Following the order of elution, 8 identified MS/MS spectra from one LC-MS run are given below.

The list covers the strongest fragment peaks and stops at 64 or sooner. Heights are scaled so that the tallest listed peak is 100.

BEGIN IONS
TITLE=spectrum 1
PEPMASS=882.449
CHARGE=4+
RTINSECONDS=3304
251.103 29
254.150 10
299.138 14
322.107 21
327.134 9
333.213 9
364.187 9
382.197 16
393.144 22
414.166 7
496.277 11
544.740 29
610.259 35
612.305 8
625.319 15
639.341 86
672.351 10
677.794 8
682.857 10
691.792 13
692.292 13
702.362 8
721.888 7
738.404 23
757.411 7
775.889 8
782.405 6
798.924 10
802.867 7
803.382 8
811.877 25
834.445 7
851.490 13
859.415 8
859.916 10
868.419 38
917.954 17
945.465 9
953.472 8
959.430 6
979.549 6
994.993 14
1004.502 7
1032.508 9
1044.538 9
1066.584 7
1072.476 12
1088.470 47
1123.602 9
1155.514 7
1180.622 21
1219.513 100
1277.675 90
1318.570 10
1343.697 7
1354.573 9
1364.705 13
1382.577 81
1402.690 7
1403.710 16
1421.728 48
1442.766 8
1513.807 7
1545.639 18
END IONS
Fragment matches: y3 at 333.213, y4 at 496.277, y5 at 625.319, y6 at 738.404, y7 at 851.490, y8 at 979.549, y9 at 1066.584, y10 at 1123.602, y11 at 1180.622, y12 at 1277.675, y12^2 at 639.341, y13 at 1364.705, y13^2 at 682.857, y14 at 1421.728, b3 at 322.107, b4 at 393.144, b15^2 at 811.877, b16^2 at 868.419, b17^2 at 917.954, b18^2 at 953.472, y14-H2O at 1403.710, y14-H2O^2 at 702.362, b15-H2O^2 at 802.867, b16-H2O^2 at 859.415, b19-H2O^2 at 994.993, b16-H2O^2 13C at 859.916
What it could be:
  SSM(ox)APTLVFDRESGQLVATVGSPGGSQIIEYVSK (confidence 99%)
Modified residues: oxidation on M3 | Molecular formula: C153H248N40O53S | Bond coverage: 18 of 33 | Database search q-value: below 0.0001
Likely interfering peptide: M(ox)TTHPVEFEMYYSL, charge 2, m/z 882.39; its peaks: y3 at 382.197, b8 at 959.430, b9 at 1088.470, b10 at 1219.513, b11 at 1382.577, b12 at 1545.639

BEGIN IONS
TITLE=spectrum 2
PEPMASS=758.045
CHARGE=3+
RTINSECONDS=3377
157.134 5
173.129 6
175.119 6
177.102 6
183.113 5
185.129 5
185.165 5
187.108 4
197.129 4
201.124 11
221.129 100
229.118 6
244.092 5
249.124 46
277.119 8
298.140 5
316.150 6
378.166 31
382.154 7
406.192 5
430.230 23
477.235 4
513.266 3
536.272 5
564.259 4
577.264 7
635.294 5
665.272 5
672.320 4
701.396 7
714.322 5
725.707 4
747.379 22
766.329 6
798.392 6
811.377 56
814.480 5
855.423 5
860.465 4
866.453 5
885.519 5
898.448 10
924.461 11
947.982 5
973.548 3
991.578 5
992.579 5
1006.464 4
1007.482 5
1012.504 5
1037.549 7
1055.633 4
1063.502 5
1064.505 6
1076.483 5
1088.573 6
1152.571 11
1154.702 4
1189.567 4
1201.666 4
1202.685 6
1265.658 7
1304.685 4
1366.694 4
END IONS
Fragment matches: y4 at 430.230, y5 at 577.264, y6 at 714.322, y7 at 811.377, y7^2 at 406.192, y8 at 924.461, y9 at 1037.549, y10 at 1152.571, y11 at 1265.658, y12 at 1366.694, y14^2 at 798.392, y16^2 at 898.448, y17^2 at 947.982, y18^2 at 1012.504, b2 at 249.124, b3 at 378.166, b4 at 477.235, b19^2 at 1063.502, y3-NH3 at 316.150, y5-CH4SO at 513.266, y7-CH4SO at 747.379, y8-CH4SO at 860.465, y9-CH4SO at 973.548, y10-CH4SO at 1088.573, y16-CH4SO^2 at 866.453, a2 at 221.129, internal SL-CO at 173.129, internal SL-H2O at 183.113, internal VS at 187.108, internal SL at 201.124, internal EV at 229.118, internal FE at 277.119, internal PHM(ox) at 382.154, internal PHM(ox)PAD at 665.272
What it could be:
  TFEVSLDNTLDLLPHM(ox)PADK (confidence 99%)
Modified residues: oxidation on M16 | Molecular formula: C100H158N24O34S | Bond coverage: 14 of 19 | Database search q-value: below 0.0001

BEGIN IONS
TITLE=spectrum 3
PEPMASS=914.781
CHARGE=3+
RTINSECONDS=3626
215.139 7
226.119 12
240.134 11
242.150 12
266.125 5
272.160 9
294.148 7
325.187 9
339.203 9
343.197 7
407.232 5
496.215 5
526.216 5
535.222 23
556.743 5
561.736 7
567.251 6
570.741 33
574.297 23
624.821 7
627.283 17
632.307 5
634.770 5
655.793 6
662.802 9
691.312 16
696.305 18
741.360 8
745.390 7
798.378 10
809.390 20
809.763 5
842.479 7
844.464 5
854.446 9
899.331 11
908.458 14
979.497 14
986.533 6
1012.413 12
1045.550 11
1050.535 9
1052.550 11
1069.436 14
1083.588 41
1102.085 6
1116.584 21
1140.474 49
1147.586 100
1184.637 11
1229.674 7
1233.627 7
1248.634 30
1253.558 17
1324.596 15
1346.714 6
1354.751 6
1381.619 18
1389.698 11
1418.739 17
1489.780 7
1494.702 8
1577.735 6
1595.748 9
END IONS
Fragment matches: y2 at 294.148, y3 at 407.232, y5 at 696.305, y6 at 809.390, y7 at 908.458, y8 at 979.497, y9 at 1050.535, y10 at 1147.586, y10^2 at 574.297, y11 at 1248.634, y11^2 at 624.821, y13 at 1418.739, y14 at 1489.780, y14^2 at 745.390, b3 at 266.125, b5 at 496.215, b6 at 567.251, b9 at 899.331, b10 at 1012.413, b11 at 1069.436, b11^2 at 535.222, b12 at 1140.474, b12^2 at 570.741, b13 at 1253.558, b13^2 at 627.283, b14 at 1324.596, b14^2 at 662.802, b15 at 1381.619, b15^2 at 691.312, b16 at 1494.702, b17 at 1595.748, b17^2 at 798.378, y5-CH4SO at 632.307, y7-CH4SO at 844.464, y9-CH4SO at 986.533, y10-CH4SO at 1083.588, y11-CH4SO at 1184.637, b11-H2O^2 at 526.216, b12-H2O^2 at 561.736, b17-H2O at 1577.735, internal LT at 215.139, internal PAA at 240.134, internal LGA at 242.150, internal GLT at 272.160, internal PAAV at 339.203, internal AGLT at 343.197
What it could be:
  AGHTEAGC(cam)DLGALAGLTPAAVIC(cam)EIM(ox)K (confidence 99%)
Modified residues: carbamidomethylation on C8, carbamidomethylation on C23 and oxidation on M26 | Molecular formula: C115H192N32O39S3 | Bond coverage: 19 of 26 | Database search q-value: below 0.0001

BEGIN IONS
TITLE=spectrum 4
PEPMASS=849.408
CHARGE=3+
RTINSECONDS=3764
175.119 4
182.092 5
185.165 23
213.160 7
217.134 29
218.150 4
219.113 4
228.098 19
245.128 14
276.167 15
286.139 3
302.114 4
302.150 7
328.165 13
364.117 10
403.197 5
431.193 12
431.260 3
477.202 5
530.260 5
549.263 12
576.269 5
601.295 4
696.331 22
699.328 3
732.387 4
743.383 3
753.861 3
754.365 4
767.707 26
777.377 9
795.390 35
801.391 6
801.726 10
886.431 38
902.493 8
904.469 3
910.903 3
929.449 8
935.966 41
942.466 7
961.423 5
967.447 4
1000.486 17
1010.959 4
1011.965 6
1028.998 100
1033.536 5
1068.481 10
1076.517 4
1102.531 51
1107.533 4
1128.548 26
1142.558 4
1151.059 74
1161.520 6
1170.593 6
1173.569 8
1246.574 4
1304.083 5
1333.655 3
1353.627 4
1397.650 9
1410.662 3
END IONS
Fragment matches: y1 at 175.119, y2 at 276.167, y5 at 549.263, y6 at 696.331, y8 at 942.466, y9 at 1128.548, y12 at 1397.650, y12^2 at 699.328, y13^2 at 777.377, y15^2 at 886.431, y16^2 at 935.966, y17^2 at 1000.486, y18^2 at 1028.998, y19^2 at 1102.531, y20^2 at 1151.059, y20^3 at 767.707, y21^3 at 801.391, b3-H2O at 228.098, internal PF-CO at 217.134, internal AF at 219.113, internal PF at 245.128, internal STP at 286.139, internal DW at 302.114, internal PFG at 302.150, internal TPFG at 403.197, internal PFGE at 431.193, internal PFGEV at 530.260, internal PFGEVA at 601.295, y21^3 13C at 801.726
What it could be:
  GSTPFGEVAFRPGDWFVFGSETR (confidence 99%)
Modified residues: none | Molecular formula: C118H164N30O34 | Bond coverage: 15 of 22 | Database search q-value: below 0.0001

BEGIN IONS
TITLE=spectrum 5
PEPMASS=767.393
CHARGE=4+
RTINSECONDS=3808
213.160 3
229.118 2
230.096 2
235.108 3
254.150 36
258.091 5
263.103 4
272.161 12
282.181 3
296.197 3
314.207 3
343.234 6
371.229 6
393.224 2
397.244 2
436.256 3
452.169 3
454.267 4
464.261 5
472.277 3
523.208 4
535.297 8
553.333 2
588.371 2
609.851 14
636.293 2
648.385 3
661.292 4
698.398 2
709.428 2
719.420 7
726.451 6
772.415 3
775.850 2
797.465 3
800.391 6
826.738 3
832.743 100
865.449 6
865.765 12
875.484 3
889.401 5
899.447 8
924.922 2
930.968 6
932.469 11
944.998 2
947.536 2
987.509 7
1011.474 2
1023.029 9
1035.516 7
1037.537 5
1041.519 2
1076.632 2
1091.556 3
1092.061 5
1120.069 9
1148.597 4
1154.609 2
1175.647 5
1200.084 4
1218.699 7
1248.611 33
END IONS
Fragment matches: y3 at 393.224, y4 at 464.261, y5 at 535.297, y6 at 648.385, y7 at 719.420, y9 at 947.536, y11 at 1175.647, y14^2 at 772.415, y16^2 at 865.449, y17^2 at 930.968, y18^2 at 987.509, y19^2 at 1023.029, y20^2 at 1091.556, y21^2 at 1120.069, y22^2 at 1200.084, y22^3 at 800.391, y23^2 at 1248.611, y23^3 at 832.743, y24^3 at 865.765, y25^3 at 899.447, y26^3 at 932.469, b3 at 272.161, b4 at 371.229, b5 at 472.277, b3-H2O at 254.150, b5-H2O at 454.267, b6-H2O at 553.333, a4 at 343.234, internal LV at 213.160, internal EV at 229.118, internal PC(cam)-CO at 230.096, internal PC(cam) at 258.091, internal LVT-H2O at 296.197, internal LVT at 314.207, internal VTVP at 397.244, internal PC(cam)GH at 452.169, internal PC(cam)GHA at 523.208, internal PC(cam)GHAL at 636.293, y20^2 13C at 1092.061
What it could be:
  ASLVTVPC(cam)GHALMGERPDEVLDALAAFAR (confidence 99%)
Modified residues: carbamidomethylation on C8 | Molecular formula: C133H216N38O41S2 | Bond coverage: 19 of 28 | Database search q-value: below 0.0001
Likely interfering peptide: VAELAGDAVTNIIC(cam)SEAGLALSK, charge 3, m/z 768.07; its peaks: y6 at 588.371, y9 at 875.484, y10 at 1035.516, b11 at 1041.519, y11 at 1148.597, b12 at 1154.609

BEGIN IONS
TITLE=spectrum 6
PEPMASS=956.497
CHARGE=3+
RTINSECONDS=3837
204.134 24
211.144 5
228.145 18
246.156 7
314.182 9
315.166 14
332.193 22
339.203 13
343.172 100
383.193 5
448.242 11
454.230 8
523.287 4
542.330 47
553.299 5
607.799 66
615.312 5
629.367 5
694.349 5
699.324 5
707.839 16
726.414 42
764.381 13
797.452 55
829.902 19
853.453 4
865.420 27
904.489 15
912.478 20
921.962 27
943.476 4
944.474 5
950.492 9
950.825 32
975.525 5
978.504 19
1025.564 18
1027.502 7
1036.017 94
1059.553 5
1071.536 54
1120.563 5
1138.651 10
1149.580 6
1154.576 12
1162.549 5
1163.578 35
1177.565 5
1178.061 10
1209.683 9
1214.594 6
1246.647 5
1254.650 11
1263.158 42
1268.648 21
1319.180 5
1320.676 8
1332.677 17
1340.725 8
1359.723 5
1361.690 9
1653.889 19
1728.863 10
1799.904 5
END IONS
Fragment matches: y2 at 204.134, y3 at 332.193, y5 at 542.330, y6 at 629.367, y7 at 726.414, y8 at 797.452, y9 at 912.478, y10 at 1025.564, y11 at 1138.651, y12 at 1209.683, y13 at 1340.725, y16 at 1653.889, y24^2 at 1263.158, y25^2 at 1320.676, b2 at 228.145, b3 at 343.172, b8^2 at 448.242, b11 at 1214.594, b11^2 at 607.799, b13^2 at 707.839, b14^2 at 764.381, b15^2 at 829.902, b16^2 at 865.420, b17^2 at 921.962, b18^2 at 978.504, b19^2 at 1036.017, b20^2 at 1071.536, b22^2 at 1163.578, b24^2 at 1268.648, b25^2 at 1332.677, y3-H2O at 314.182, y3-NH3 at 315.166, y24-NH3^2 at 1254.650, b13-NH3^2 at 699.324, b19-NH3^2 at 1027.502, b22-H2O^2 at 1154.576, prec-H2O^3 at 950.492, prec-NH3^3 at 950.825, internal LP at 211.144, internal PLQ at 339.203, internal PSPLQ at 523.287
What it could be:
  RADGRLPEGFDAELMALLDAPSPLQGK (confidence 99%)
Modified residues: none | Molecular formula: C125H203N35O40S | Bond coverage: 16 of 26 | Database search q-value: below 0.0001

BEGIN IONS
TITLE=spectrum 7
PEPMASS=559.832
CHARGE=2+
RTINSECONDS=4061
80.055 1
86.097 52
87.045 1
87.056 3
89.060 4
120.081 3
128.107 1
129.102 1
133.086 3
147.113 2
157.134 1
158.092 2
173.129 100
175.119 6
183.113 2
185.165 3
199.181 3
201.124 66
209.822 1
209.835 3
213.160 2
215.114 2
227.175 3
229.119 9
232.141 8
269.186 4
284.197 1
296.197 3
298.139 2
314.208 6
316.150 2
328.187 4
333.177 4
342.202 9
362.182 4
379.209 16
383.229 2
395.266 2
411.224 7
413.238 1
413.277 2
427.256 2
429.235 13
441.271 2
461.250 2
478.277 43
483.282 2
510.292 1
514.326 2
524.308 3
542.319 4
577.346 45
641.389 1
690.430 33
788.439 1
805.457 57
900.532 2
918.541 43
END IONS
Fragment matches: y1 at 175.119, y6 at 805.457, y7 at 918.541, b2 at 201.124, b3 at 314.208, y1-NH3 at 158.092, y7-H2O at 900.532, b2-H2O at 183.113, b3-H2O at 296.197, a2 at 173.129, internal LI-CO at 199.181, internal LI at 227.175, L/I immonium at 86.097
What it could be:
  LSLIEYPKR (confidence 90%)
Modified residues: none | Molecular formula: C52H87N13O14 | Bond coverage: 3 of 8 | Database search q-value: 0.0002

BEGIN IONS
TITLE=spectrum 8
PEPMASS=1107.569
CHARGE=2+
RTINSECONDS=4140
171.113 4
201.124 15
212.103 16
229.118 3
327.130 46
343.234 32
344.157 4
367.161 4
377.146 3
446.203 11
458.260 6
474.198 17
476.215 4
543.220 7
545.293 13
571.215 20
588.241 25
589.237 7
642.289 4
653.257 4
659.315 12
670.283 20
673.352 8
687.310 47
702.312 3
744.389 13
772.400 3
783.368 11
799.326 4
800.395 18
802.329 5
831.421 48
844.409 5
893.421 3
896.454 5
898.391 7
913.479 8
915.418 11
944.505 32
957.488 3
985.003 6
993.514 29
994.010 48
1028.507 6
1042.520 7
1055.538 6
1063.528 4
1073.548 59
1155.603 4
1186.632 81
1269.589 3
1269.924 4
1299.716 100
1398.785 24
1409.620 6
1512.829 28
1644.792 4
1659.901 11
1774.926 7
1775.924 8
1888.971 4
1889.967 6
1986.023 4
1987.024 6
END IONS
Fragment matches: y3 at 343.234, y4 at 458.260, y5 at 545.293, y6 at 673.352, y7 at 744.389, y8 at 831.421, y9 at 944.505, y10 at 1073.548, y11 at 1186.632, y12 at 1299.716, y13 at 1398.785, y14 at 1512.829, y15 at 1659.901, y16 at 1774.926, y17 at 1888.971, y18 at 1986.023, y18^2 at 993.514, b2 at 229.118, b6 at 702.312, b8 at 915.418, b9 at 1028.507, y10-H2O at 1055.538, y18-NH3^2 at 985.003, b7-NH3 at 799.326, b8-NH3 at 898.391, a2 at 201.124, internal PN at 212.103, internal PND at 327.130, internal NDF at 377.146, internal PNDF at 474.198, internal DFNV at 476.215, internal PNDFN at 588.241, internal PNDFNV at 687.310, y18^2 13C at 994.010, y16 13C at 1775.924, y17 13C at 1889.967, y18 13C at 1987.024
What it could be:
  DIPNDFNVIIEISAQSDPVK (confidence 99%)
Modified residues: none | Molecular formula: C98H156N24O34 | Bond coverage: 16 of 19 | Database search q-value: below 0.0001

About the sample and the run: Sample species: Cupriavidus necator H16. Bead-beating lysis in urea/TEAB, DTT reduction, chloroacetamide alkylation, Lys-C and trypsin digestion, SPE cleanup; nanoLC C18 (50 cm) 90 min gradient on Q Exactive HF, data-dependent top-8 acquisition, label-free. The protease used was trypsin. Spectra from Q Exactive HF, fragmentation method HCD.